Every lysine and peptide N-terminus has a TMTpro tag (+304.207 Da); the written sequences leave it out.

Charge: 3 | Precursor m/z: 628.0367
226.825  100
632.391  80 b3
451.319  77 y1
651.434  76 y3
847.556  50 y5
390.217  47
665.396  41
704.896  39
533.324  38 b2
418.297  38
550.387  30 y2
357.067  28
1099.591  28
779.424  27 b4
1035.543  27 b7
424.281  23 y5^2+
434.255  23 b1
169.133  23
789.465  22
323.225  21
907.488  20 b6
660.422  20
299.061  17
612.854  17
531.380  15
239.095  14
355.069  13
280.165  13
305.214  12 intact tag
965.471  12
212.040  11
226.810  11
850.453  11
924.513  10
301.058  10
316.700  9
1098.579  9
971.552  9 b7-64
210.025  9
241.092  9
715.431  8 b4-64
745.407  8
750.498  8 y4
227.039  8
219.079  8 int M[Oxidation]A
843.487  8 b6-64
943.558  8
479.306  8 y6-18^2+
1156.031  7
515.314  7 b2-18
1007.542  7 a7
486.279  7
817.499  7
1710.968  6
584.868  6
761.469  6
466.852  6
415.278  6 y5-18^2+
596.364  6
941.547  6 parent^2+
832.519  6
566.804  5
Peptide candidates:
- EVVM[Oxidation]AGQPVTVK (prob. 99%)
Mods: oxidation on M4; Formula: C71[13C]14H146N16[15N]4O24S; Mass error: -0.4 ppm; Measured neutral mass: 1881.088 Da; Order taken from the database: A5-G6

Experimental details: The sample material stems from Bdellovibrio bacteriovorus HD100. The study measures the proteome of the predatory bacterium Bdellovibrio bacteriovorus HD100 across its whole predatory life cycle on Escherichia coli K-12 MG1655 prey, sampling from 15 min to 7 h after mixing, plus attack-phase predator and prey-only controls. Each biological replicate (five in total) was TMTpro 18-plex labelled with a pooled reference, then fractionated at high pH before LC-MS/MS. Conditions of this sample: strain: HD100 and K-12 MG1655; material: cell pellet; genotype: wild type; medium: Ca/HEPES buffer. Enzyme used for proteolysis: trypsin. Acquisition was done on Orbitrap Fusion Lumos.